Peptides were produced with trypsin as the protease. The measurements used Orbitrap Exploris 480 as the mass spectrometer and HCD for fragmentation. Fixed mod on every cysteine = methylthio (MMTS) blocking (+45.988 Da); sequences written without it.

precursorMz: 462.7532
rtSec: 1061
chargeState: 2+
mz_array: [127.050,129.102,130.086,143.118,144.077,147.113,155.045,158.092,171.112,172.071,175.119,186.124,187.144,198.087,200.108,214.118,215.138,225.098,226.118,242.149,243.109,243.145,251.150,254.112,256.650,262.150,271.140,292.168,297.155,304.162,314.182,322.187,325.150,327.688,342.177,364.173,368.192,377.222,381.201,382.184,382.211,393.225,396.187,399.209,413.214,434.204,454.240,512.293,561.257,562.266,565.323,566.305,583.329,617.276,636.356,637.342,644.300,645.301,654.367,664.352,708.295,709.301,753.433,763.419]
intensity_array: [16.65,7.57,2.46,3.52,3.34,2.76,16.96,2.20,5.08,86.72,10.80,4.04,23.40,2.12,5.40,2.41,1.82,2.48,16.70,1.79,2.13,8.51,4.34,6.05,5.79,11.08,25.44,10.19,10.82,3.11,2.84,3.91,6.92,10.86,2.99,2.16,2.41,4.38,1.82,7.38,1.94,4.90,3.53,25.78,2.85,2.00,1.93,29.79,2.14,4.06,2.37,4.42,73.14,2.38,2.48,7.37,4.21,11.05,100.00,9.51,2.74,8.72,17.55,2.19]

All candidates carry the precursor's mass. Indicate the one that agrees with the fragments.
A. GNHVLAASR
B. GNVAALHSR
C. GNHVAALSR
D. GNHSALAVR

Which one? B, GNVAALHSR. b and y ions matched to peaks: 5 for A, 15 for B, 5 for C and 4 for D.

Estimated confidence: 99%
Peaks accounted for: 143.118 -> internal-VA-CO; 144.077 -> a2; 155.045 -> b2-NH3; 158.092 -> y1-NH3; 171.112 -> internal-VA; 172.071 -> b2; 175.119 -> y1; 186.124 -> internal-NV-CO; 214.118 -> internal-NV; 225.098 -> internal-HS; 242.149 -> internal-VAA; 243.145 -> a3; 251.150 -> internal-LH; 254.112 -> b3-NH3; 256.650 -> y4^2; 262.150 -> y2; 271.140 -> b3; 292.168 -> y5^2; 314.182 -> a4; 322.187 -> internal-ALH; 325.150 -> b4-NH3; 327.688 -> y6^2; 342.177 -> b4; 377.222 -> y7^2; 381.201 -> y3-H2O; 382.184 -> y3-NH3; 393.225 -> internal-AALH; 396.187 -> b5-NH3; 399.209 -> y3; 413.214 -> b5; 454.240 -> precursor-NH3^2; 512.293 -> y4; 565.323 -> y5-H2O; 566.305 -> y5-NH3; 583.329 -> y5; 636.356 -> y6-H2O; 637.342 -> y6-NH3; 654.367 -> y6; 753.433 -> y7